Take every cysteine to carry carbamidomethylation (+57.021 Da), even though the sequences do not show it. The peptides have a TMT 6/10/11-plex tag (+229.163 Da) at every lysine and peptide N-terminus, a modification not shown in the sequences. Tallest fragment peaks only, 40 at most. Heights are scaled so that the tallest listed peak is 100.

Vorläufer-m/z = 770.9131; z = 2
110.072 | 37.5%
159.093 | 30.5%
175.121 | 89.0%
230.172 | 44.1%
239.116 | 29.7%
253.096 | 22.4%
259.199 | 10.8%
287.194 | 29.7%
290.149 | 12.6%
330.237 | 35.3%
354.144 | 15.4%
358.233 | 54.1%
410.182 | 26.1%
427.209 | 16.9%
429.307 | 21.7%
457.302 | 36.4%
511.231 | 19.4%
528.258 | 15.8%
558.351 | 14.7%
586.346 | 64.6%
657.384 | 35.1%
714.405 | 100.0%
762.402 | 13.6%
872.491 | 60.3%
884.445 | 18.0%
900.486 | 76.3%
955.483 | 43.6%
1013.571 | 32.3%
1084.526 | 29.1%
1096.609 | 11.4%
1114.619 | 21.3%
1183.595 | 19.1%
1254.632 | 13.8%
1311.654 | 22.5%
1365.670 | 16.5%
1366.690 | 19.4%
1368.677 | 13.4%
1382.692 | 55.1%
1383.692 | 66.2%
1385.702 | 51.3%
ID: GAVEAGWITHDR
Confidence: confident, 99%
Also possible: none
Modified residues: only the fixed ones | Error: +7.8 ppm | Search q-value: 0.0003 | Protein match: Electron transfer flavoprotein alpha/beta-subunit (Dhaf_2775, B8FX80) | Residues: 338-349
Interpreted peaks: 175.121 y(1); 290.149 y(2); 427.209 y(3); 528.258 y(4); 884.445 y(7); 955.483 y(8); 1084.526 y(9); 1183.595 y(10); 1254.632 y(11); 287.194 b(1); 358.233 b(2); 457.302 b(3); 586.346 b(4); 657.384 b(5); 714.405 b(6); 900.486 b(7); 1013.571 b(8); 1114.619 b(9); 410.182 y(3)-NH3; 511.231 y(4)-NH3; 1096.609 b(9)-H2O; 259.199 a(1); 330.237 a(2); 429.307 a(3); 558.351 a(4); 872.491 a(7); 762.402 precursor-NH3^2+; 239.116 internal TH; 253.096 internal HD; 354.144 internal THD; 110.072 imm(H); 159.093 imm(W); 230.172 tag ion

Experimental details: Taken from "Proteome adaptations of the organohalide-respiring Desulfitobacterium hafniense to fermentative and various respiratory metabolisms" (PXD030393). The sample comes from Desulfitobacterium hafniense DCB-2. The sample: strain: DCB-2; material: cells; extract: OFF-Gel peptide fraction; fraction: 05. Proteolysis: trypsin. Spectra were acquired by HCD fragmentation; the instrument was Orbitrap Fusion Lumos.